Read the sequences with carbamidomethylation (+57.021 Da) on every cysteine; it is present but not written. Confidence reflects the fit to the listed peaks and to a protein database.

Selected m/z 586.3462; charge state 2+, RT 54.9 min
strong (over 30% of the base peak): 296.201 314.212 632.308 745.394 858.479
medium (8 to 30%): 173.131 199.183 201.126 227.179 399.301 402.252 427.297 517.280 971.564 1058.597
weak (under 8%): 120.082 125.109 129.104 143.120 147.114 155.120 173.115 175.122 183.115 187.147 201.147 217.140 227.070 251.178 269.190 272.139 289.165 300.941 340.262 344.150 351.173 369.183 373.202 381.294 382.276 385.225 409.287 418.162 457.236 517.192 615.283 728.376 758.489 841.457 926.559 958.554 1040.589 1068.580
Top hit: LSLLIDDINR
Certainty: very strong
Modifications: none
Formula: C51H90N14O17
Monoisotopic mass: 1170.6608 Da
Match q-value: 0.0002
Interpreted peaks:
a2	173.131
y1	175.122
b2-H2O	183.115
int LL-CO	199.183
b2	201.126
int LL	227.179
y2-NH3	272.139
y2	289.165
b3-H2O	296.201
b3	314.212
int LLI	340.262
int IDD	344.150
y6++	373.202
y3-NH3	385.225
a4	399.301
y3	402.252
b4-H2O	409.287
b4	427.297
int LIDD	457.236
y4	517.280
y5-NH3	615.283
y5	632.308
y6	745.394
y7-NH3	841.457
y7	858.479
y8	971.564
y9-H2O	1040.589
y9	1058.597

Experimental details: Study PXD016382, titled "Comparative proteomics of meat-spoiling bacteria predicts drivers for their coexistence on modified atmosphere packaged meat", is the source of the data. The proteins were cleaved with trypsin. Instrument and fragmentation method: Q Exactive HF-X, HCD.